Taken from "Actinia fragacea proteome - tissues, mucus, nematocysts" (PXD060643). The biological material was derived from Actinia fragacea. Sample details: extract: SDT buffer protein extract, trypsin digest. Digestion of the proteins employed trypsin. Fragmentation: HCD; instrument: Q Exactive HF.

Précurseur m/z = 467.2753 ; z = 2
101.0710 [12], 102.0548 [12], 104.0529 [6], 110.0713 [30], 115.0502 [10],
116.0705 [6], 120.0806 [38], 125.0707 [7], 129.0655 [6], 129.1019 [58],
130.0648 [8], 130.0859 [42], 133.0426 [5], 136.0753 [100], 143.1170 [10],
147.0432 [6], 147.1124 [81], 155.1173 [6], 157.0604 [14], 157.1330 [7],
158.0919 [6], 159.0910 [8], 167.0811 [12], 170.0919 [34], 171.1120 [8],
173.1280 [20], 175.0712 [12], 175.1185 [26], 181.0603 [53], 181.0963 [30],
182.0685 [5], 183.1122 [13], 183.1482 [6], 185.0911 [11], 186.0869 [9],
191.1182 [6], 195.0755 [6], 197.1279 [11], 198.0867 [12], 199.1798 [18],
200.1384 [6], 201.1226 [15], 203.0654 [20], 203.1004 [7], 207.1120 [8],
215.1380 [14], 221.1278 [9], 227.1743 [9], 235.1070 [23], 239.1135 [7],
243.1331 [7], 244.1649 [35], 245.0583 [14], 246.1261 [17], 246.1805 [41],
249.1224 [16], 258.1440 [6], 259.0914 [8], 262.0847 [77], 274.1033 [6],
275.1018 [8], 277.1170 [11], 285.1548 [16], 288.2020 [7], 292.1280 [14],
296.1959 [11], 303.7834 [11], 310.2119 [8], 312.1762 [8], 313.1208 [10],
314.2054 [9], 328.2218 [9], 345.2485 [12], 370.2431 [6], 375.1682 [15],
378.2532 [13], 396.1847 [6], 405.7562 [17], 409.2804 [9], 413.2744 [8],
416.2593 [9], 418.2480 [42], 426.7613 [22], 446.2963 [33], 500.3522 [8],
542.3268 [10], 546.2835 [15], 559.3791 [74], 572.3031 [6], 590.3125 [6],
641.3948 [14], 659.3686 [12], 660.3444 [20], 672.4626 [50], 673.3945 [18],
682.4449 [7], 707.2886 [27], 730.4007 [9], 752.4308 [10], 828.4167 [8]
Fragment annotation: 147.1124 y(1) +K | 246.1805 y(2) +V | 345.2485 y(3) +V | 446.2963 y(4) +T | 559.3791 y(5) +L | 672.4626 y(6) +I | 262.0847 b(2) +NM[+15.9949] | 375.1682 b(3) +I | 129.1019 y(1)-H2O | 130.0859 y(1)-NH3 | 328.2218 y(3)-NH3 | 215.1380 y(4)-NH3++ | 198.0867 b(2)-CH4SO | 245.0583 b(2)-NH3 | 296.1959 LTV-H2O internal | 314.2054 LTV internal | 413.2744 LTVV internal | 104.0529 imm(M)
Suggested sequence: NM[+15.9949]ILTVVK (prob. 99%)
Calculated mass: 932.5365 Da | Error: -0.5 ppm | Intensity explained: 33% | Measured neutral mass: 932.536 Da